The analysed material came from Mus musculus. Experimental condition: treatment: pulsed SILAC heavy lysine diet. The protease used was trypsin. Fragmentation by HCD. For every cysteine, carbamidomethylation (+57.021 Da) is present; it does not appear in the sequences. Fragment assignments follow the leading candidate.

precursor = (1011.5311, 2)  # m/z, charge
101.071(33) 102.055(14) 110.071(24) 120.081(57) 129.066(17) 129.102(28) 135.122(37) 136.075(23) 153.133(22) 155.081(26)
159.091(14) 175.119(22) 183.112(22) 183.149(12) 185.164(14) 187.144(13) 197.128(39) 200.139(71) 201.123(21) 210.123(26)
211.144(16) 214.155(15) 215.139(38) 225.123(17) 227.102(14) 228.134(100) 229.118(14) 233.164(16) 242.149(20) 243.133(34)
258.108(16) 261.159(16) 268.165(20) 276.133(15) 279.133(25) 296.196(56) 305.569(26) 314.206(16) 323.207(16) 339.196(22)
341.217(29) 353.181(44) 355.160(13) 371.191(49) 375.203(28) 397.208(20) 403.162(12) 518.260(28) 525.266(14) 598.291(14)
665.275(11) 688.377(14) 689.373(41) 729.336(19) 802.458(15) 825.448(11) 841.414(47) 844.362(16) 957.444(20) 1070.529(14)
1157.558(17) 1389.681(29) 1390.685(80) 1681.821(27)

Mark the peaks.
153.133 → y1
339.196 → y3
598.291 → y5
729.336 → y6
844.362 → y7
957.444 → y8
1070.529 → y9
1157.558 → y10
1681.821 → y15
841.414 → y15^2+
228.134 → b2
341.217 → b3
135.122 → y1-18
210.123 → b2-18
323.207 → b3-18
101.071 → a1
200.139 → a2
268.165 → int. IPG
296.196 → int. SLL-18
314.206 → int. SLL
353.181 → int. LEQ-18
371.191 → int. LEQ
397.208 → int. PGLE
525.266 → int. PGLEQ
102.055 → imm E

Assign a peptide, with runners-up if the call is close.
{"QVIPGLEQSLLDMCVGEK(+6.02)": "high"}

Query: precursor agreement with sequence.
The error is +10.3 ppm relative to the theoretical m/z of 1011.5207.

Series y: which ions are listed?
y1, y3, y5, y6, y7, y8, y9, y10 and y15.